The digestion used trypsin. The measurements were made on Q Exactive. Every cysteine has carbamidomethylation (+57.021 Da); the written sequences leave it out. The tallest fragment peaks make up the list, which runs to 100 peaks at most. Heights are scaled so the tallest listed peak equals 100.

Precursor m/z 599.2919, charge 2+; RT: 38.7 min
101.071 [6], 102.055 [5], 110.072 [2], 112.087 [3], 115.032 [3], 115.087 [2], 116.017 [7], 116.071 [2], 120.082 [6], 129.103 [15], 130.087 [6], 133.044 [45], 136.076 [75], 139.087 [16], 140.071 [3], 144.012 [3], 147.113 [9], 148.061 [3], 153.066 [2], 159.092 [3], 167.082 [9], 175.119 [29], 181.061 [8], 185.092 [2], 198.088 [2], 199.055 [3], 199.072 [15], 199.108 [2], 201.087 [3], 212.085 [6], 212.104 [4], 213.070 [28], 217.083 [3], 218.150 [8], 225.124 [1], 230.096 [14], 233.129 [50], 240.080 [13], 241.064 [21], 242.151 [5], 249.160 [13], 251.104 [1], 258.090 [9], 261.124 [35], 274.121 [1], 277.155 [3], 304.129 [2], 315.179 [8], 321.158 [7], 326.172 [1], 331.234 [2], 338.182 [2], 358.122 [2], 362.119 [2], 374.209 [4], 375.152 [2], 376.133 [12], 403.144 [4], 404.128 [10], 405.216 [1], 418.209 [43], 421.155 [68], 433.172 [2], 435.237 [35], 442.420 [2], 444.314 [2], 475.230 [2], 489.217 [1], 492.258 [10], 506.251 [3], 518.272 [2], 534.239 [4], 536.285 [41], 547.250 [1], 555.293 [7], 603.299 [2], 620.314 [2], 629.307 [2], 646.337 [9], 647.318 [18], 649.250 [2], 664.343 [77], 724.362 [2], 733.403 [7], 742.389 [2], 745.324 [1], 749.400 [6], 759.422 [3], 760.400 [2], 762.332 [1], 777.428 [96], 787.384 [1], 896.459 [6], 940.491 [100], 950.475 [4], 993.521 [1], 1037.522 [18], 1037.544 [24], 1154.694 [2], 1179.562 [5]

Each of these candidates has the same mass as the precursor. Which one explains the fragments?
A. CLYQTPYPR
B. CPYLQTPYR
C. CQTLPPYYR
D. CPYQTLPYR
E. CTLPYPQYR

The answer is B. Matches (b and y ions) = 4 for A, 11 for B, 3 for C, 8 for D and 3 for E.

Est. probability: 99%
Assignments: Q immonium (101.071) | R-NH3 immonium (112.087) | a1 (133.044) | Y immonium (136.076) | y1 (175.119) | internal TP (199.108) | a2 (230.096) | internal PY-CO (233.129) | b2-H2O (240.080) | internal LQ (242.151) | internal YL-CO (249.160) | b2 (258.090) | internal PY (261.124) | internal YL (277.155) | y2-NH3 (321.158) | y2 (338.182) | internal PYL (374.209) | b3-H2O (403.144) | internal YLQ (405.216) | y3-NH3 (418.209) | b3 (421.155) | y3 (435.237) | y4-H2O (518.272) | b4 (534.239) | y4 (536.285) | y5-H2O (646.337) | y5-NH3 (647.318) | y5 (664.343) | y6-H2O (759.422) | y6-NH3 (760.400) | y6 (777.428) | y7 (940.491) | y8 (1037.544)